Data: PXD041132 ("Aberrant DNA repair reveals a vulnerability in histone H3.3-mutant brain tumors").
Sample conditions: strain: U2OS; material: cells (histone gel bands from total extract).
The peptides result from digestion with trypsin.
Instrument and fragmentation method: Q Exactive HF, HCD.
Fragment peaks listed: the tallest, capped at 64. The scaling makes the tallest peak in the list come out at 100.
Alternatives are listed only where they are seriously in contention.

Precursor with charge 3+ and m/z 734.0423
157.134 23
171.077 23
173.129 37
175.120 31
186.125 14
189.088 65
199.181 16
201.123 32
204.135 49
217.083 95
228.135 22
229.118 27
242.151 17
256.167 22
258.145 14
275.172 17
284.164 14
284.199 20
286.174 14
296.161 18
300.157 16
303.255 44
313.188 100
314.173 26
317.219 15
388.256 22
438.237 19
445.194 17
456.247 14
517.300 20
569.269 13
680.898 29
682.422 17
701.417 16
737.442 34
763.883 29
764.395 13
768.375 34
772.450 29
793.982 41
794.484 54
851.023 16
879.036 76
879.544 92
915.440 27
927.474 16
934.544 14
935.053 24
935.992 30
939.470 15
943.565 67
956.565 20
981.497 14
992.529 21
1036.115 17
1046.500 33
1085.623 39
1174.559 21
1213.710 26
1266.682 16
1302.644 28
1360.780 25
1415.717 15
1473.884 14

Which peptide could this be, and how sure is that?
SEIDLVQIKQMFAQMYQK
P(correct): 99%

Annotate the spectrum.
189.088 a2 | 217.083 b2 | 258.145 y2-NH3 | 275.172 y2 | 438.237 y3 | 445.194 b4 | 456.247 internal DLVQ | 569.269 y4 | 763.883 y12-NH3²⁺ | 768.375 y6 | 915.440 y7 | 927.474 y15-NH3²⁺ | 935.992 y15²⁺ | 992.529 y16²⁺ | 1046.500 y8 | 1174.559 y9 | 1302.644 y10 | 1415.717 y11